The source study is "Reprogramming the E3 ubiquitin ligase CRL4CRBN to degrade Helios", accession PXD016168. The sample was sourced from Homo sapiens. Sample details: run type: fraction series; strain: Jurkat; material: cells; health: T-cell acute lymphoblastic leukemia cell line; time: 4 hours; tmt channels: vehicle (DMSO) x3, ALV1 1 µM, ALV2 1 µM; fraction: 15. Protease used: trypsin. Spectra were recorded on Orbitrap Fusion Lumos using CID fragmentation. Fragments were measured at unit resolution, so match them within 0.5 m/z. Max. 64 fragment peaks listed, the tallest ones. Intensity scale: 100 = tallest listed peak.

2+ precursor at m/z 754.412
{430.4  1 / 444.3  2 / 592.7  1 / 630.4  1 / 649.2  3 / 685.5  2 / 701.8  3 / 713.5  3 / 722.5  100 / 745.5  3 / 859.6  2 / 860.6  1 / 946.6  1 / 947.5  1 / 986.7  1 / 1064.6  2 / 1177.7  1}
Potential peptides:
1. (tmt)-TLWENLSM(ox)IR 0.90
Modifications: a TMT 6/10/11-plex tag on the N-terminus and oxidation on M8
Elemental formula: C64[13C]4H111N16[15N]O19S
Monoisotopic mass: 1506.8067 Da
Cleavages seen: 3 of 9
Organism: Homo sapiens
Measured neutral mass: 1506.809 Da
Order not shown by the fragments: T1-L2, E4-L6, S7-R10
Interpreted peaks:
* 444.3 = b2
* 630.4 = b3
* 986.7 = b6
* 745.5 = p-H2O²⁺